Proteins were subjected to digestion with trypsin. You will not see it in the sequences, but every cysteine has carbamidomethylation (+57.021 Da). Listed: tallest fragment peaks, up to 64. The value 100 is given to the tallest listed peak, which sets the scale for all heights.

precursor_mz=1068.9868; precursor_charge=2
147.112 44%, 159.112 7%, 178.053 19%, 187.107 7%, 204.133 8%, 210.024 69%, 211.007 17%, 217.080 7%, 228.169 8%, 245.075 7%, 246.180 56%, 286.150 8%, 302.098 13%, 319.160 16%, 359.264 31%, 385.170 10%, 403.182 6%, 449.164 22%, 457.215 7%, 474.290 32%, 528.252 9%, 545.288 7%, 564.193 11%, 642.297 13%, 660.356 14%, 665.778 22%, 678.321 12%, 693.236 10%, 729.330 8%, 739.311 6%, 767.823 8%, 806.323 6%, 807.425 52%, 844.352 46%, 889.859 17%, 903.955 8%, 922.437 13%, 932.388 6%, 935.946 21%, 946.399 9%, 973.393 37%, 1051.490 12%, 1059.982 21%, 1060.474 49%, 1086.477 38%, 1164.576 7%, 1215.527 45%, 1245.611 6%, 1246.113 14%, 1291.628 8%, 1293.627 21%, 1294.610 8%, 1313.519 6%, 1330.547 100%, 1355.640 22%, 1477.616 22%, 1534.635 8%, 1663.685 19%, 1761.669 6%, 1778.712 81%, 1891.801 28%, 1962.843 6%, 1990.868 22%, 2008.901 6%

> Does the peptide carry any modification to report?
No modifications to list.

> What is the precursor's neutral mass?
Mass (neutral) 2135.959 Da, computed as (m/z − 1.00728) × 2.

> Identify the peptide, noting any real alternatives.
#1 REGNANSDEIEDFGEDIVK	99%

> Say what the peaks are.
- 147.112: y1
- 217.080: DE-28 internal
- 228.169: y2-18
- 245.075: DE internal
- 246.180: y2
- 286.150: b2
- 302.098: GED internal
- 359.264: y3
- 449.164: EDFG internal
- 457.215: b4
- 474.290: y4
- 528.252: b5
- 642.297: b6
- 660.356: y6
- 665.778: b12^2+
- 729.330: b7
- 739.311: b13^2+
- 767.823: b14^2+
- 807.425: y7
- 844.352: b8
- 889.859: b16^2+
- 922.437: y8
- 946.399: b17^2+
- 973.393: b9
- 1051.490: y9
- 1059.982: parent-18^2+
- 1060.474: parent-17^2+
- 1086.477: b10
- 1164.576: y10
- 1215.527: b11
- 1293.627: y11
- 1313.519: b12-17
- 1330.547: b12
- 1477.616: b13
- 1534.635: b14
- 1663.685: b15
- 1761.669: b16-17
- 1778.712: b16
- 1891.801: b17
- 1962.843: y18-18
- 1990.868: b18